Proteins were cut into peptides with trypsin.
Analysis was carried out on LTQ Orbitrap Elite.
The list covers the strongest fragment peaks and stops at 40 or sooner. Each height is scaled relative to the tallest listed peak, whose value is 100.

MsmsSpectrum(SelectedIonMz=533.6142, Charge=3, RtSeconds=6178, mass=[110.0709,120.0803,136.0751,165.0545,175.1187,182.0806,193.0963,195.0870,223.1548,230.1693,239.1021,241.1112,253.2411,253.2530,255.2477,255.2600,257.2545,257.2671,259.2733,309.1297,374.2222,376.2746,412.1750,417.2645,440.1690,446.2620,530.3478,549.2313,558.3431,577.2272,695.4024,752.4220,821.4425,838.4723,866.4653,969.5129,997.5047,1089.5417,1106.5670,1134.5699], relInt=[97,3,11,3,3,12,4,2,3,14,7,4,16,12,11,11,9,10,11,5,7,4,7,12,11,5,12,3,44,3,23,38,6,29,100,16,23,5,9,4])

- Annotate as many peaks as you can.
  {"182.0806": "y1", "239.1021": "y2", "374.2222": "b2", "558.3431": "b4", "695.4024": "b5", "752.4220": "b6", "866.4653": "b7", "997.5047": "b8", "1134.5699": "b9", "417.2645": "a3", "530.3478": "a4", "838.4723": "a7", "969.5129": "a8", "1106.5670": "a9", "195.0870": "internal HG", "309.1297": "internal HGN", "440.1690": "internal HGNM", "110.0709": "imm(H)", "136.0751": "imm(Y)", "230.1693": "intact tag"}

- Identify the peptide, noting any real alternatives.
  [+229.1629]-SGAIHGNMHILGY (confidence 99%)

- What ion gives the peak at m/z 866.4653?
  At m/z 866.4653 the ion is b7, which denotes the first 7 residues (SGAIHGN), charge 1+.

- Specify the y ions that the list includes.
  y1 and y2.

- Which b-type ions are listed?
  b2, b4, b5, b6, b7, b8 and b9.